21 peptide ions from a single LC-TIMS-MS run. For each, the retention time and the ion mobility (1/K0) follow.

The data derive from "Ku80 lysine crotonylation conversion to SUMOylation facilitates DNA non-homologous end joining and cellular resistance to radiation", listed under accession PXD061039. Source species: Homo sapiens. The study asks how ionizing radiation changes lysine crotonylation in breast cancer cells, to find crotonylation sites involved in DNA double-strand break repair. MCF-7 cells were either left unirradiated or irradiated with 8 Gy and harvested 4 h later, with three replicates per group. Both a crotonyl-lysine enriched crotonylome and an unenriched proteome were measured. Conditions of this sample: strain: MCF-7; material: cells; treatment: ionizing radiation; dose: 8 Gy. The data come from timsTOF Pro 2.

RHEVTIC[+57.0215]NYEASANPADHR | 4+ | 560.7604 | 9.9 min | 0.864
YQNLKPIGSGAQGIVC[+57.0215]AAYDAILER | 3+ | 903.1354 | 75.7 min | 1.011
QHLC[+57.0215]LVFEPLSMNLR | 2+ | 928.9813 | 65.8 min | 1.156
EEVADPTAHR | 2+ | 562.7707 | 4.5 min | 0.878
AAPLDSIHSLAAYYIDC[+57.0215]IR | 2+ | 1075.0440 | 79.0 min | 1.272
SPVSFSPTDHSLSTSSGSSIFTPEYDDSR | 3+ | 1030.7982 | 52.4 min | 1.024
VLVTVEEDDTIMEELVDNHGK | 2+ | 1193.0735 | 69.0 min | 1.312
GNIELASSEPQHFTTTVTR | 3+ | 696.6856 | 30.8 min | 0.891
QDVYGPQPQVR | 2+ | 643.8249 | 13.0 min | 0.932
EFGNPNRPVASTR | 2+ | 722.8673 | 7.0 min | 0.987
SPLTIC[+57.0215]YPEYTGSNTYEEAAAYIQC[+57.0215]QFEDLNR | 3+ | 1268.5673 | 84.3 min | 1.195
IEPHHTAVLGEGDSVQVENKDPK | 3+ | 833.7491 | 11.7 min | 1.084
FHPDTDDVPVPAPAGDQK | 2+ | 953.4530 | 27.8 min | 1.147
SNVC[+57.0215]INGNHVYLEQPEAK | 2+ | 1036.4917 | 24.3 min | 1.200
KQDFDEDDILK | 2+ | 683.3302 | 24.2 min | 0.990
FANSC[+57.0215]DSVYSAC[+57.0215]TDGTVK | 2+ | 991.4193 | 22.0 min | 1.164
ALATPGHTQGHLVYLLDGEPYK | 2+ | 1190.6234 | 41.2 min | 1.341
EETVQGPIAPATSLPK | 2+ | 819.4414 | 34.6 min | 1.065
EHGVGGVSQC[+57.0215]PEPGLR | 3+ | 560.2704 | 12.3 min | 0.831
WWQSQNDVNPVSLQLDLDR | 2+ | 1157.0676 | 69.7 min | 1.255
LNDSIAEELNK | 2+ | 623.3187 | 26.6 min | 0.929